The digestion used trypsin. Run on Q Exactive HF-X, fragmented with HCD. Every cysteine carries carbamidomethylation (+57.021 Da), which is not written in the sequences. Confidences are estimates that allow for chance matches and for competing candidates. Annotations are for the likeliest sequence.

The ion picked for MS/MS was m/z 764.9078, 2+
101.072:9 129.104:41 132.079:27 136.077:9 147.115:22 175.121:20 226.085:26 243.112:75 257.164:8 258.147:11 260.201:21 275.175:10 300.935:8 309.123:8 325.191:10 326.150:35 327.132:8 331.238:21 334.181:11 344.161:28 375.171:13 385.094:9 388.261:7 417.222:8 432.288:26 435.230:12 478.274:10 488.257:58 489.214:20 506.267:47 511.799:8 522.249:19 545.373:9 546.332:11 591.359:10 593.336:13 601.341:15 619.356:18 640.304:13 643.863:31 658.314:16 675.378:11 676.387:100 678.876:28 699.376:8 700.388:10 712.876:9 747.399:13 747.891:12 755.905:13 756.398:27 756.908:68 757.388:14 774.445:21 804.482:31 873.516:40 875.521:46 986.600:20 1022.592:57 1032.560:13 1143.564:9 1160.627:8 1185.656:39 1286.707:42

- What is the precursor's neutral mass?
  The expression (m/z − 1.00728) × 2 evaluates to 1527.801 Da.

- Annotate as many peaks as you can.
  y1+ +R (175.121), y5+ (676.387), y6+ +K (804.482), y7+ +A (875.521), y8+ +F (1022.592), y8++ (511.799), y9+ +Y (1185.656), y9++ (593.336), y10+ +T (1286.707), y10++ (643.863), b2+ +NQ (243.112), b3+ +T (344.161), y11-NH3++ (699.376), b2-NH3+ (226.085), b3-H2O+ (326.150), b3-NH3+ (327.132), b4-H2O+ (489.214), parent-H2O++ (755.905), parent-NH3++ (756.398), immonium Q (101.072), immonium Y (136.077)

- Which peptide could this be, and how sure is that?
  NQTYFAKPQYLR
Confidence in the match: confident